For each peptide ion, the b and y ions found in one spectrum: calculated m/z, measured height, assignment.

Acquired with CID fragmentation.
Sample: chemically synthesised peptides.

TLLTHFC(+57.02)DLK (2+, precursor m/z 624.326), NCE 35
[215.14, 15] b2; [260.20, 45] y2; [328.22, 5] b3; [357.20, 1] b6^2; [375.22, 2] y3
[410.19, 10] y6^2; [429.27, 6] b4; [437.22, 1] b7^2; [460.72, 14] y7^2; [494.73, 1] b8^2
[517.26, 47] y8^2; [535.25, 11] y4; [551.27, 1] b9^2; [566.33, 9] b5; [573.80, 8] y9^2
[682.32, 23] y5; [713.40, 6] b6; [819.38, 37] y6; [873.43, 4] b7; [920.43, 49] y7
[988.46, 100] b8; [1033.51, 29] y8; [1101.54, 15] b9; [1146.60, 1] y9

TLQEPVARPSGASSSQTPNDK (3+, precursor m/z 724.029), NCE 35
[215.14, 12] b2; [262.14, 1] y2; [287.65, 1] y5^2; [343.20, 21] b3; [351.67, 1] y6^2
[376.18, 1] y3; [395.19, 2] y7^2; [438.71, 3] y8^2; [448.25, 12] b8^2; [472.24, 100] b4
[473.24, 46] y4; [482.22, 5] y9^2; [517.74, 1] y10^2; [540.30, 4] b10^2; [546.25, 2] y11^2
[569.29, 6] b5; [574.28, 29] y5; [604.33, 21] b12^2; [638.29, 34] y13^2; [647.84, 24] b13^2
[668.36, 9] b6; [691.36, 15] b14^2; [702.34, 14] y6; [716.34, 37] y14^2; [734.87, 7] b15^2
[739.40, 11] b7; [789.37, 21] y7; [798.90, 21] b16^2; [876.41, 13] y8; [895.50, 16] b8
[897.95, 2] b18^2; [963.44, 16] y9; [992.55, 1] b9; [1012.49, 1] b20^2; [1034.47, 4] y10
[1035.02, 4] y20^2; [1079.58, 1] b10; [1091.50, 2] y11; [1136.61, 1] b11; [1207.64, 3] b12
[1275.58, 8] y13; [1697.85, 1] b17; [1794.90, 1] b18

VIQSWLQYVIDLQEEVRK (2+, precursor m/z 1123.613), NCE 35
[341.22, 2] b3; [402.28, 8] y3; [428.25, 3] b4; [531.32, 9] y4; [565.31, 1] y9^2
[614.33, 6] b5; [660.37, 22] y5; [696.38, 1] y11^2; [727.41, 9] b6; [760.41, 8] y12^2
[788.43, 21] y6; [816.95, 5] y13^2; [855.47, 7] b7; [901.51, 100] y7; [909.99, 11] y14^2
[1016.54, 74] y8; [1017.54, 67] y16^2; [1018.54, 36] b8; [1050.56, 3] b17^2; [1074.08, 3] y17^2
[1117.60, 1] b9; [1129.62, 29] y9; [1228.69, 54] y10; [1230.69, 22] b10; [1345.72, 6] b11
[1391.75, 64] y11; [1458.80, 3] b12; [1519.81, 41] y12; [1586.86, 1] b13; [1632.90, 33] y13
[1715.90, 1] b14; [1818.97, 6] y14; [1844.94, 1] b15; [1906.01, 6] y15; [1944.01, 1] b16

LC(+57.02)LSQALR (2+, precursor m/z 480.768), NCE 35
[175.12, 4] y1; [244.15, 1] y4^2; [274.12, 42] b2; [288.20, 5] y2; [344.21, 1] y6^2
[359.24, 7] y3; [387.21, 15] b3; [424.23, 16] y7^2; [474.24, 2] b4; [487.30, 5] y4
[574.33, 44] y5; [602.30, 2] b5; [673.33, 3] b6; [687.41, 100] y6; [786.42, 4] b7
[847.45, 4] y7